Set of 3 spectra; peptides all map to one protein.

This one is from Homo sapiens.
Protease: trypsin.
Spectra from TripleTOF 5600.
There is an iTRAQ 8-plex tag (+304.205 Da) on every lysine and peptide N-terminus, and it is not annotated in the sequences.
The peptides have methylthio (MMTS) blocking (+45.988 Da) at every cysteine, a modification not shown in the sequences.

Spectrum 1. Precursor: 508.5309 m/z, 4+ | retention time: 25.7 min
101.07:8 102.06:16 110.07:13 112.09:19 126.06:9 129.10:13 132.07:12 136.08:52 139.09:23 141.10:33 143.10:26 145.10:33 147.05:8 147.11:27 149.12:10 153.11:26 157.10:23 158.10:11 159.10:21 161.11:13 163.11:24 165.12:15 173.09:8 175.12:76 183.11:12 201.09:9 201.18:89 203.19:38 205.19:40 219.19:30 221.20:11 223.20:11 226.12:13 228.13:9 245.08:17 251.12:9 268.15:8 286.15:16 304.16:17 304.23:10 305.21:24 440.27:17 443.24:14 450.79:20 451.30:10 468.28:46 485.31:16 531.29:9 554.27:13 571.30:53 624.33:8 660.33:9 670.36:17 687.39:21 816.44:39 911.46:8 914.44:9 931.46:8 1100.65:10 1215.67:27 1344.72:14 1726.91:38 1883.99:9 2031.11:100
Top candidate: YKAEDEVQRER (confidence 0.99)
Peaks accounted for: imm. Q = 101.07, imm. R-17 = 112.09, imm. Y = 136.08, y1-17 = 158.10, y1 = 175.12, y2-18 = 286.15, y2 = 304.16, intact tag = 305.21, a1 = 440.27, y3-17 = 443.24, b2^2 = 450.79, b1 = 468.28, y4-17 = 571.30, y5-17 = 670.36, y5 = 687.39, y6 = 816.44, y7-17 = 914.44, y7 = 931.46, b4 = 1100.65, b5 = 1215.67, b6 = 1344.72, precursor = 2031.11

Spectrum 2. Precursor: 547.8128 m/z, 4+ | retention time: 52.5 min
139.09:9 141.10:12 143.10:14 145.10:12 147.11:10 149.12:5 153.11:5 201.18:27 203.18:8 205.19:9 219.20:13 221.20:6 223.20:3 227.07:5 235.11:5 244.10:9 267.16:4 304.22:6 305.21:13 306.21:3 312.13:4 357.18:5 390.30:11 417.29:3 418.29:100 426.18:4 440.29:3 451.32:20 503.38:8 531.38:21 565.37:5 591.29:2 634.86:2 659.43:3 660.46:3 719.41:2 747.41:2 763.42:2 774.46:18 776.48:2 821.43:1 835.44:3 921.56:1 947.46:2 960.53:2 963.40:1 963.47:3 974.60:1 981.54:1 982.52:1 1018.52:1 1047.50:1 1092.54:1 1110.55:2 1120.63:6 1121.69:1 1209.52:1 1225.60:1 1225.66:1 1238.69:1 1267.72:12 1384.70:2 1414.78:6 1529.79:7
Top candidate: LLQDFFNGRDLNK (confidence 0.99)
Peaks accounted for: intact tag = 305.21, a1 = 390.30, b1 = 418.29, y1 = 451.32, a2 = 503.38, b2 = 531.38, y2 = 565.37, b3 = 659.43, b4 = 774.46, y7 = 1120.63, y8 = 1267.72, y9 = 1414.78, y10 = 1529.79

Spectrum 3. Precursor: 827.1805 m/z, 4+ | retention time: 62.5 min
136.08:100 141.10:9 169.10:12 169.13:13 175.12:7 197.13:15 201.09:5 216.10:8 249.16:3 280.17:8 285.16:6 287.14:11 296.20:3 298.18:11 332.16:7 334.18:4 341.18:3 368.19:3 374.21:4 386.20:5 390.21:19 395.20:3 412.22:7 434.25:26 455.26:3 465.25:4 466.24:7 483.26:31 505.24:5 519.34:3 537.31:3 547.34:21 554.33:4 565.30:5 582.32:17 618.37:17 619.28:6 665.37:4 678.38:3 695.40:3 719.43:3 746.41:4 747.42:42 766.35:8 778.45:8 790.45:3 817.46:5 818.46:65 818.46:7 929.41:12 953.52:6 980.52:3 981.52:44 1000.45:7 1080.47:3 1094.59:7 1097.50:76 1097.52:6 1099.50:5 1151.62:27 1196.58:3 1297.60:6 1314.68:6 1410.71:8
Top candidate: EIAEAYLGYPVTNAVITVPAYFNDSQR (confidence 0.99)
Peaks accounted for: imm. Y = 136.08, internal-PA-28 = 141.10, internal-PA = 169.10, internal-PV-28 = 169.13, y1 = 175.12, internal-PV = 197.13, internal-AE = 201.09, internal-TN = 216.10, internal-PVT-18 = 280.17, internal-TNA = 287.14, internal-PVT = 298.18, internal-PAY = 332.16, internal-VTNA = 386.20, y3 = 390.21, b1 = 434.25, internal-PVTNA = 483.26, y4 = 505.24, a2 = 519.34, b2 = 547.34, internal-PVTNAV = 582.32, b3 = 618.37, y5 = 619.28, b4 = 747.42, y6 = 766.35, b5 = 818.46, y7 = 929.41, a6 = 953.52, b6 = 981.52, y8 = 1000.45, y9-17 = 1080.47, b7 = 1094.59, y9 = 1097.50, b8 = 1151.62, y10 = 1196.58, y11 = 1297.60, b9 = 1314.68, y12 = 1410.71

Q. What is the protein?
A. Heat shock 70 kDa protein 1A (HSPA1A, P0DMV8).

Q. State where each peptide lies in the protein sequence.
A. EIAEAYLGYPVTNAVITVPAYFNDSQR (129-155), LLQDFFNGRDLNK (349-361), YKAEDEVQRER (525-535).

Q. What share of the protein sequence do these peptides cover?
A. Sequence coverage: 51/641 residues, 8%.